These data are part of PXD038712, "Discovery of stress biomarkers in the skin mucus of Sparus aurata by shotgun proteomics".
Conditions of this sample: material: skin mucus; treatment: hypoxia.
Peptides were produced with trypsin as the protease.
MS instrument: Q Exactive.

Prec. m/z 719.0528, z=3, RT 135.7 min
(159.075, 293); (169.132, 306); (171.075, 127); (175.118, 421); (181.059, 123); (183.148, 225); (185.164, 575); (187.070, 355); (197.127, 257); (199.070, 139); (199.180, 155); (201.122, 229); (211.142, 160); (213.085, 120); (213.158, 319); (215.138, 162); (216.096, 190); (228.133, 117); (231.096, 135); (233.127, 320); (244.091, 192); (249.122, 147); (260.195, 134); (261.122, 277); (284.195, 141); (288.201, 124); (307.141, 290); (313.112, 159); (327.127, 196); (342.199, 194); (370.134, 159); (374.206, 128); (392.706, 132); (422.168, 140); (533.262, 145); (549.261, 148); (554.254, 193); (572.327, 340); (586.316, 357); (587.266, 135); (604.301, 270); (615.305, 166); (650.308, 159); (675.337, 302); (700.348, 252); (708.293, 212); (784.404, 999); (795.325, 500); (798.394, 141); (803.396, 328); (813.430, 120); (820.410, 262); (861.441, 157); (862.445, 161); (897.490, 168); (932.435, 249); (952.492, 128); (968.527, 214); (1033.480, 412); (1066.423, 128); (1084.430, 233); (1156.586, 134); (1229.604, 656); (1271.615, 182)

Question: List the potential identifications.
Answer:
1. DAETGLLILPVTEQAAQTER: good, 90%

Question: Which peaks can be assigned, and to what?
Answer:
159.075	a2
175.118	y1
187.070	b2
284.195	int GLL
533.262	y4
587.266	b6
604.301	y5
615.305	y11++
675.337	y6
700.348	b7
803.396	y7
813.430	b8
932.435	y8
1033.480	y9
1229.604	y11

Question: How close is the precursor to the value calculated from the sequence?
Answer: Calc. m/z 719.0462, error +9.2 ppm.

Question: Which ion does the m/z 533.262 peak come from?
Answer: The peak at m/z 533.262 is assigned to y4, which represents the last 4 residues (QTER), charge 1+.

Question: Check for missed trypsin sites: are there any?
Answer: Count: 0.

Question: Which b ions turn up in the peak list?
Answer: b2, b6, b7 and b8.